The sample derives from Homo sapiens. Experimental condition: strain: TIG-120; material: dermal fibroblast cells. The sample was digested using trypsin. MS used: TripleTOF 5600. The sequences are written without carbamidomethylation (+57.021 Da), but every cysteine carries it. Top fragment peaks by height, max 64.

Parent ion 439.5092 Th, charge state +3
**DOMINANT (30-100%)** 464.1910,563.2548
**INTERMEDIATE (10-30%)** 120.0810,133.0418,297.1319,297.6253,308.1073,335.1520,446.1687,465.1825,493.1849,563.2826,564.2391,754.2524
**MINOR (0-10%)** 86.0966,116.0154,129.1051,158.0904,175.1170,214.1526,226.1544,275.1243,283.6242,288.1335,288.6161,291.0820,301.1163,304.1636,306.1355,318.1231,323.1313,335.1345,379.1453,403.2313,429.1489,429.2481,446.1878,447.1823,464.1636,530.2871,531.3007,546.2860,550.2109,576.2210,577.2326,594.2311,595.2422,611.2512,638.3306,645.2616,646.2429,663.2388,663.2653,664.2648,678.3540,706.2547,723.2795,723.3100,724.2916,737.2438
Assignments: 175.1170 y1 | 335.1520 y2 | 464.1910 y3 | 563.2548 y4 | 723.2795 y5 | 308.1073 b2 | 379.1453 b3 | 493.1849 b4 | 594.2311 b5 | 754.2524 b6 | 158.0904 y1-NH3 | 318.1231 y2-NH3 | 446.1878 y3-H2O | 706.2547 y5-NH3 | 576.2210 b5-H2O | 737.2438 b6-NH3 | 120.0810 imm. F | 133.0418 imm. C(cam)
Peptide: FCANTCVECR, probability 99%
Mods: only the fixed ones; Molecular formula: C51H81N17O18S3; Calculated mass: 1315.5108 Da; Error: -3.8 ppm; Intensity explained: 55%; Cleavages seen: 8 of 9; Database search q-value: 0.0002; Protein: Four and a half LIM domains protein 1 (FHL1, Q13642); Residues: 35-44; Measured neutral mass: 1315.506 Da